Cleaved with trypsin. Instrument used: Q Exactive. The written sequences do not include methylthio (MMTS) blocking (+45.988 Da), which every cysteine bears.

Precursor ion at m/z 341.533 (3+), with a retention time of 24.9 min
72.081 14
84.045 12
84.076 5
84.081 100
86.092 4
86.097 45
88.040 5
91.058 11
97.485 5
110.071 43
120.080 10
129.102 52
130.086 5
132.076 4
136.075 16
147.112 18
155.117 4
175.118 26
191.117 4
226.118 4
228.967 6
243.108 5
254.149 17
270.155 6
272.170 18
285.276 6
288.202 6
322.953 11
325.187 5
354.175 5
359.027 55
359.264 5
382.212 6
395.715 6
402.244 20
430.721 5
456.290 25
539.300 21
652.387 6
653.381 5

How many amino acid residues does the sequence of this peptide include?
Its length is 8 residues.

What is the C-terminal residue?
Arginine, R.

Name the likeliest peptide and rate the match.
KNQLHNLR
How sure: 0.99

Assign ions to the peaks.
* 84.045 = Q-NH3 immonium
* 84.081 = K-NH3 immonium
* 86.097 = L/I immonium
* 110.071 = H immonium
* 175.118 = y1
* 226.118 = b2-NH3
* 270.155 = y4²⁺
* 288.202 = y2
* 354.175 = b3-NH3
* 382.212 = y6-NH3²⁺
* 402.244 = y3
* 539.300 = y4
* 652.387 = y5

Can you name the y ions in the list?
y1, y2, y3, y4 and y5.

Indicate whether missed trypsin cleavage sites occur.
Missed after K1; count 1.

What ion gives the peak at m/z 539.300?
You are looking at y4 at m/z 539.300, which corresponds to the last 4 residues (HNLR), charge 1+.